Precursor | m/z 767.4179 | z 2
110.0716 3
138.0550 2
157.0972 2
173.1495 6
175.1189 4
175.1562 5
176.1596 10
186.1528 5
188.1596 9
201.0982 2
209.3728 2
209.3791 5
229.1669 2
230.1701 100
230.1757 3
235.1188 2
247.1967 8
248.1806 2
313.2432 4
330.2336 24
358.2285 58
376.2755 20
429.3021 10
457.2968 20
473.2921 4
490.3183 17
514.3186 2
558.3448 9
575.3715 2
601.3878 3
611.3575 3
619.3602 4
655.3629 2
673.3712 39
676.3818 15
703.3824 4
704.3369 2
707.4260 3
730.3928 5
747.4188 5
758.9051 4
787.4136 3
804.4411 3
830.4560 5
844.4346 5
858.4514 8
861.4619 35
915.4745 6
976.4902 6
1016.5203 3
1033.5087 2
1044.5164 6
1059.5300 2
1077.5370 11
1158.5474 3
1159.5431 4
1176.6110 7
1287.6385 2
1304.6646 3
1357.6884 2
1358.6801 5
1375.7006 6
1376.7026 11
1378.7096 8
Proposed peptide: (tmt)-QVTN(deam)GQGENK(tmt)
Posterior probability: 99%
Formula: C58[13C]8H110N16[15N]2O23
Monoisotopic mass: 1532.8200 Da
Backbone bonds with an ion: 9 of 9
Source protein: C-Jun-amino-terminal kinase-interacting protein 4 (SPAG9, O60271)
Residues: 656-665
Measured neutral mass: 1532.821 Da
Residues whose order the peaks leave open: none
Identified fragments: {"230.17": "intact tag", "330.23": "a1", "358.23": "b1", "376.28": "y1", "429.30": "a2", "457.30": "b2", "473.29": "y2-NH3", "490.32": "y2", "558.34": "b3", "619.36": "y3", "655.36": "b4-H2O", "673.37": "b4", "676.38": "y4", "730.39": "b5", "758.91": "prec-NH3(2+)", "787.41": "y5-NH3", "804.44": "y5", "830.46": "a6", "844.43": "y6-NH3", "858.45": "b6", "861.46": "y6", "915.47": "b7", "976.49": "y7", "1016.52": "a8", "1044.52": "b8", "1059.53": "y8-H2O", "1077.54": "y8", "1158.55": "b9", "1159.54": "b9+i", "1176.61": "y9"}

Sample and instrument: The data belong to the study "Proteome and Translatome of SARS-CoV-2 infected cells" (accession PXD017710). Origin (species): Homo sapiens. Experimental condition: run type: fraction series; material: cells; fraction: 2. Digestion was done with trypsin. Run on Q Exactive HF, fragmented with HCD.